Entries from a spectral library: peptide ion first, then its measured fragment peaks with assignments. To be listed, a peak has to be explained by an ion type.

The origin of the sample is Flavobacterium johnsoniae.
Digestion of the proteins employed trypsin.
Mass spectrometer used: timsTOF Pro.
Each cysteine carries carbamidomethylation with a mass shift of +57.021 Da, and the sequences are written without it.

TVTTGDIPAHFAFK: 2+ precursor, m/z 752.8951
(302.170, 116) "b3"
(365.216, 85) "y3"
(375.148, 167) "TTGD internal"
(409.220, 43) "y7++"
(512.286, 120) "y4"
(575.267, 153) "b6"
(643.833, 81) "y12-H2O++"
(649.344, 84) "y5"
(670.342, 69) "b7-H2O"
(671.326, 65) "PAHFAF internal"
(688.355, 68) "b7"
(720.382, 84) "y6"
(817.436, 999) "y7"
(930.513, 246) "y8"
(993.499, 107) "b10"
(1045.546, 143) "y9"
(1102.572, 363) "y10"
(1203.616, 357) "y11"
(1304.664, 632) "y12"
(1403.733, 56) "y13"
Confidence: 99%

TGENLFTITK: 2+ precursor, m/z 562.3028
(361.245, 139) "y3"
(402.159, 434) "b4"
(462.290, 458) "y4"
(498.223, 136) "b5-NH3"
(515.244, 636) "b5"
(609.358, 445) "y5"
(645.295, 161) "b6-NH3"
(722.437, 680) "y6"
(836.486, 999) "y7"
(965.540, 392) "y8"
(1022.542, 323) "y9"
Confidence: 99%